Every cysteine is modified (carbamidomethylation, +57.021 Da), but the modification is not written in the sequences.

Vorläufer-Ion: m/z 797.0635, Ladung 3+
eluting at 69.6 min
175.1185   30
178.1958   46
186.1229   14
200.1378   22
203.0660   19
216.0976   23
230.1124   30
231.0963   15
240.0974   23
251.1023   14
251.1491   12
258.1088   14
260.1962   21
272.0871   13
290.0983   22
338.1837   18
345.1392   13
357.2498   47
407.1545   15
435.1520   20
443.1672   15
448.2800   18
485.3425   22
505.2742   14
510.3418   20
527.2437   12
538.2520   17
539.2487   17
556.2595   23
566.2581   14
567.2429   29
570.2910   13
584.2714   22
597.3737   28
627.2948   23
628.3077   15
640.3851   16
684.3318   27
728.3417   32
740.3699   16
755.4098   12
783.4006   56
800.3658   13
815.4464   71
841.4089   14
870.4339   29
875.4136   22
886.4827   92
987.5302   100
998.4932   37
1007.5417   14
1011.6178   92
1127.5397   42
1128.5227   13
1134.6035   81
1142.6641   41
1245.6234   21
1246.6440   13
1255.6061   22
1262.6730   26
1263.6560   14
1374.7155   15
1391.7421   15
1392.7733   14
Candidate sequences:
* AKGPSENVSQEQFTASMSHLLK | 0.99
Calculated mass: 2388.1744 Da
Mass error: -2.4 ppm
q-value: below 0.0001
Protein match: MTOR-associated protein MEAK7 (MEAK7, Q6P9B6)
Organism: Homo sapiens
Order taken from the database: A1-K2, G3-E6, S16-M17, H19-L20, L21-K22
Assignments:
  260.1962 y2
  510.3418 y4
  597.3737 y5
  815.4464 y7
  886.4827 y8
  987.5302 y9
  1134.6035 y10
  1262.6730 y11
  200.1378 b2
  570.2910 b6
  684.3318 b7
  783.4006 b8
  870.4339 b9
  998.4932 b10
  1127.5397 b11
  1255.6061 b12
  628.3077 b12^2+
  1245.6234 y11-NH3
  755.4098 a8
  186.1229 internal KG
  216.0976 internal SQ
  230.1124 internal QE-CO
  240.0974 internal QE-H2O
  251.1491 internal HL
  258.1088 internal QE
  338.1837 internal SHL
  345.1392 internal SQE
  527.2437 internal PSENV
Looks chimeric with: SDSYMGLDQIKPLK [z=2] - b2 203.0660, b3 290.0983, y3 357.2498, y4 485.3425, y9 1011.6178, y10 1142.6641

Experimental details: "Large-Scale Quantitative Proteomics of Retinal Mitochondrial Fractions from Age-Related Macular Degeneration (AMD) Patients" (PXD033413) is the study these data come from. The sample was prepared from Homo sapiens. Label-free quantitative proteomics of organelle (mitochondria)-enriched fractions of retinal pigment epithelium from human donor eyes, comparing donors without AMD (Minnesota Grading System stage 1) with donors with early AMD (stage 2). The aim is to find dysregulation of the RPE mitochondrial proteome during the transition from healthy aging to early AMD. Conditions of this sample: material: retinal pigment epithelium, organelle-enriched fraction; clinical group: early AMD (Minnesota Grading System stage 2). Cleaved with trypsin. Spectrometer: Orbitrap Fusion Lumos.